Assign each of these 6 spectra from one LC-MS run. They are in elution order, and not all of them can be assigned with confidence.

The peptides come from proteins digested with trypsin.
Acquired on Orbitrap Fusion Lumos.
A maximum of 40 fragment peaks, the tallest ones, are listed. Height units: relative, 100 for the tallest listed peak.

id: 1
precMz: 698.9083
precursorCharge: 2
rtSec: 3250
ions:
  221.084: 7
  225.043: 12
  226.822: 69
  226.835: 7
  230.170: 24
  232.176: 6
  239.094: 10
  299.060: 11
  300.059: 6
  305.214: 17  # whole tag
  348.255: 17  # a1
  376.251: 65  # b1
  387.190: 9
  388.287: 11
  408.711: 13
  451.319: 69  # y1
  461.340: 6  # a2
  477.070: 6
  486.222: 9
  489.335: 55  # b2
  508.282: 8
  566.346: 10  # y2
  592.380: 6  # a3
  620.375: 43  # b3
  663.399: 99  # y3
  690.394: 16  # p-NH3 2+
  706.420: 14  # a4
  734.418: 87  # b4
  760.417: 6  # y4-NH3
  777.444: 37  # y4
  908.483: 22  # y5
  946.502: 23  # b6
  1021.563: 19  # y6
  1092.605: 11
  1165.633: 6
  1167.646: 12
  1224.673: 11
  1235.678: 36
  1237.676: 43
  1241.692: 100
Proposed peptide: (tmtpro)-ALMNPDK(tmtpro) 99%
Backbone bonds with an ion: 6 of 6 | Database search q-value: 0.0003 | Measured neutral mass: 1395.802 Da

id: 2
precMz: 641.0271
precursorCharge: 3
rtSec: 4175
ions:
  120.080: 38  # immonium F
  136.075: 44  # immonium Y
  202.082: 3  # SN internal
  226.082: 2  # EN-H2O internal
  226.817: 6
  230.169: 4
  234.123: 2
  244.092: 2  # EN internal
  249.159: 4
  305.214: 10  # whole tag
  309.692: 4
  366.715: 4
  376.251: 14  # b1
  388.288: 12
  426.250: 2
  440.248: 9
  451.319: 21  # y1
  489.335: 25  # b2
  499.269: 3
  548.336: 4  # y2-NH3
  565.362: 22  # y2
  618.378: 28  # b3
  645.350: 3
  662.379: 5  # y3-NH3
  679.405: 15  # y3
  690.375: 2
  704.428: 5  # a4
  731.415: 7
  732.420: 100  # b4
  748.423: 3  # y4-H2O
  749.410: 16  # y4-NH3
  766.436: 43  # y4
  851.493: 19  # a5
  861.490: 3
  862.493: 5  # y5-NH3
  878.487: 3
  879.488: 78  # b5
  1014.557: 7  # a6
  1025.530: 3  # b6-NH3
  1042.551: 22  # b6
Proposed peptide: (tmtpro)-AIENFYISNNK(tmtpro) 99%
Backbone bonds with an ion: 10 of 10 | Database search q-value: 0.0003 | Measured neutral mass: 1920.059 Da

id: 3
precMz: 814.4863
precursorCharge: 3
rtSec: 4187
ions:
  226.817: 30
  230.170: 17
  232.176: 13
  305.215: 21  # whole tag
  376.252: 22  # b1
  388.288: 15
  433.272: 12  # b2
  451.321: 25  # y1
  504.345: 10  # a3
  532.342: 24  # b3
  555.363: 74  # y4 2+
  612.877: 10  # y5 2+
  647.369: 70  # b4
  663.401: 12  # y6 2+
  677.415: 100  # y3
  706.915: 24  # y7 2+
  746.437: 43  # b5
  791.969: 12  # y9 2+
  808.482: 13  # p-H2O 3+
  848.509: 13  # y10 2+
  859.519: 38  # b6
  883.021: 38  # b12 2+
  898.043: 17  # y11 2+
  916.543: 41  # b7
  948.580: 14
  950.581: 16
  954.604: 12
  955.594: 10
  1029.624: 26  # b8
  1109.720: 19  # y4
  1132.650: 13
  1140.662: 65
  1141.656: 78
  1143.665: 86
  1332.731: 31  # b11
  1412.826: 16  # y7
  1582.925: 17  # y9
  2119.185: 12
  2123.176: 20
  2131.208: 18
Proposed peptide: (tmtpro)-AGVDVLGISTDK(tmtpro)PEK(tmtpro) 99%
Backbone bonds with an ion: 13 of 14 | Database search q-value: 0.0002 | Measured neutral mass: 2440.437 Da

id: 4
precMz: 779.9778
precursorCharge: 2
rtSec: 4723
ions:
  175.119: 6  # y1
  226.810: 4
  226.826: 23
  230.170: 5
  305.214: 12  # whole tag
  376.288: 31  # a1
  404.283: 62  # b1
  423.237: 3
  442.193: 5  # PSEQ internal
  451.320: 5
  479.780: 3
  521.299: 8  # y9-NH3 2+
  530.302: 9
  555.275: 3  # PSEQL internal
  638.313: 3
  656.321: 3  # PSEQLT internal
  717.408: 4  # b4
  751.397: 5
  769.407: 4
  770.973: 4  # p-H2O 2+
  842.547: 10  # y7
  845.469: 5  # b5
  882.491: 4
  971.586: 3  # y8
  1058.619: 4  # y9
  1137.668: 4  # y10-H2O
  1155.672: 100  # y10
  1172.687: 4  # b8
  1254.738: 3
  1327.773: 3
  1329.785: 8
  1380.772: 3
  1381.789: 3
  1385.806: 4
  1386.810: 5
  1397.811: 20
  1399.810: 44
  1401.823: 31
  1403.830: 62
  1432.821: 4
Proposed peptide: (tmtpro)-VPSEQLTLLVR 99%
Backbone bonds with an ion: 7 of 10 | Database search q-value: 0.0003 | Measured neutral mass: 1557.941 Da

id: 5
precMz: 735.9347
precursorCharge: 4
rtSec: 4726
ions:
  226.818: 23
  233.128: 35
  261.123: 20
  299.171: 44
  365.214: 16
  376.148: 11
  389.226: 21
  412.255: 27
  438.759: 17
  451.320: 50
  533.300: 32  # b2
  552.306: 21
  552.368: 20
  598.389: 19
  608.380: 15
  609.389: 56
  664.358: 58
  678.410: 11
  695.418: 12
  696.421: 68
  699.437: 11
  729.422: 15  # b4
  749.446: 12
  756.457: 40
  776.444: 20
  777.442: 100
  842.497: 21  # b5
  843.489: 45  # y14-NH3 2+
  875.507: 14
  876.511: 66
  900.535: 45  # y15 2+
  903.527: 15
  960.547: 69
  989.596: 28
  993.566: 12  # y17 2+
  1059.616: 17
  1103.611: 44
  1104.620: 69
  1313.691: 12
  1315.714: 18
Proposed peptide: (tmtpro)-NNPVLIGEPGVGK(tmtpro)TAIVEGLAQR 60%
Measured neutral mass: 2939.710 Da
Probable co-eluting peptide: (tmtpro)-SNTGLVIDPYFSGTK(tmtpro) (3+, m/z 736.41): y1 451.320, y2 552.368, y3 609.389, b4 664.358, y4 696.421, b5 777.442, b6 876.511, b7 989.596, y7 1103.611, b8 1104.620

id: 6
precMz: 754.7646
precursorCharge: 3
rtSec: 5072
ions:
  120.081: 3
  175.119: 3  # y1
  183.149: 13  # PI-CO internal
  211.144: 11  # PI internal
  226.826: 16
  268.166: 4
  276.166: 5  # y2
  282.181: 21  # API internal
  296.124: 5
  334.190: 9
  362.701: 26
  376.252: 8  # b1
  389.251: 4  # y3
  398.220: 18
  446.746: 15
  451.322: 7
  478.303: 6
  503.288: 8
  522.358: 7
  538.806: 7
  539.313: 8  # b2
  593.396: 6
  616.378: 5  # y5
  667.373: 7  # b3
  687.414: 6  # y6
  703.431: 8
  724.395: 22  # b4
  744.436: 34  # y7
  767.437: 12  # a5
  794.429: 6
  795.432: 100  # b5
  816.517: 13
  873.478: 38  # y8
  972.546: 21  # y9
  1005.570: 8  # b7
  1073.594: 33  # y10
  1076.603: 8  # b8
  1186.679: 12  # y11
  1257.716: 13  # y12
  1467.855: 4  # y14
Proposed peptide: (tmtpro)-AYQGAPIAITVEGANILTR 99%
Backbone bonds with an ion: 16 of 18 | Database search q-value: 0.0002 | Measured neutral mass: 2261.272 Da